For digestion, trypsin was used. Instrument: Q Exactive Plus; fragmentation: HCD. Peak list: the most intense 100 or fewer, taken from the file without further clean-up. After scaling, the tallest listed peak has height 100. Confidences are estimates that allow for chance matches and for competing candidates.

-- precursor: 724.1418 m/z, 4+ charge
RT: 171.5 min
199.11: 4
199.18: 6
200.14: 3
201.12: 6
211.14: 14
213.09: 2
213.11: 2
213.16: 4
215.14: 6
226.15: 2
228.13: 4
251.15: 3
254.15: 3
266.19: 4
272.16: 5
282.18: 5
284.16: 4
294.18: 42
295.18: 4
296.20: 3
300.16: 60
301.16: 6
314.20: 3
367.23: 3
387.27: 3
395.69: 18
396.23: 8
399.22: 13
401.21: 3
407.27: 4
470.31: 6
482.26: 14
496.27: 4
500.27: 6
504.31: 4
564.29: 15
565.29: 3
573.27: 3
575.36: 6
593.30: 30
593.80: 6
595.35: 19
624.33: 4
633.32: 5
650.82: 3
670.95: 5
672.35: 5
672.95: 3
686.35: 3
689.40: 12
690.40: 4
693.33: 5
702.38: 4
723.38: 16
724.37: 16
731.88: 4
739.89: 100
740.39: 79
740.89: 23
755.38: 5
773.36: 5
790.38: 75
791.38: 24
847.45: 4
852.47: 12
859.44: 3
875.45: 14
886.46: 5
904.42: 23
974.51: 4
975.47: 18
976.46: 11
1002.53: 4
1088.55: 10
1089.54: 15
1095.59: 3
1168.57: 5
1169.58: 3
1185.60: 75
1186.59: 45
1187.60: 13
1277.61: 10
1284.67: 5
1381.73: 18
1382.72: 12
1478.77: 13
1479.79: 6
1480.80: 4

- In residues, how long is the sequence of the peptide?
  Its length is 27 residues.

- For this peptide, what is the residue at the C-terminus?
  That is arginine (R).

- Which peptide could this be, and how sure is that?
  DAIVTIVSAMSTIIPPVPLANPENQFR (99%)

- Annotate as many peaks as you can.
  564.29 (y(4)), 693.33 (y(5)), 790.38 (y(6)), 395.69 (y(6)^2), 904.42 (y(7)), 975.47 (y(8)), 1185.60 (y(10)), 593.30 (y(10)^2), 1284.67 (y(11)), 1381.73 (y(12)), 1478.77 (y(13)), 739.89 (y(13)^2), 300.16 (b(3)), 399.22 (b(4)), 500.27 (b(5)), 1088.55 (b(11)), 773.36 (y(6)-NH3), 1168.57 (y(10)-NH3), 482.26 (b(5)-H2O), 595.35 (b(6)-H2O), 852.47 (b(9)-H2O), 272.16 (a(3)), 201.12 (internal-VT), 211.14 (internal-IP), 213.16 (internal-IV), 215.14 (internal-TI), 282.18 (internal-PLA), 294.18 (internal-PPV), 296.20 (internal-IVT-H2O), 314.20 (internal-IVT), 407.27 (internal-IPPV), 575.36 (internal-PPVPLA), 295.18 (internal-PPV isotope), 301.16 (b(3) isotope), 565.29 (y(4) isotope), 593.80 (y(10)^2 isotope), 740.39 (y(13)^2 isotope), 740.89 (y(13)^2 2nd isotope), 791.38 (y(6) isotope), 976.46 (y(8) isotope), 1382.72 (y(12) isotope), 1479.79 (y(13) isotope), 1480.80 (y(13) 2nd isotope)

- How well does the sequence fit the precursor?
  The theoretical value, m/z 724.1428, yields a relative error of -1.3 ppm.

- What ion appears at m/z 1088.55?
  The ion at m/z 1088.55 is b(11), corresponding to the first 11 residues (DAIVTIVSAMS), charge 1+.

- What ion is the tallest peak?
  The ion observed at m/z 739.89 is y(13)^2. It represents the last 13 residues (PPVPLANPENQFR), charge 2+.

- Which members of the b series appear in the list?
  b3, b4, b5 and b11.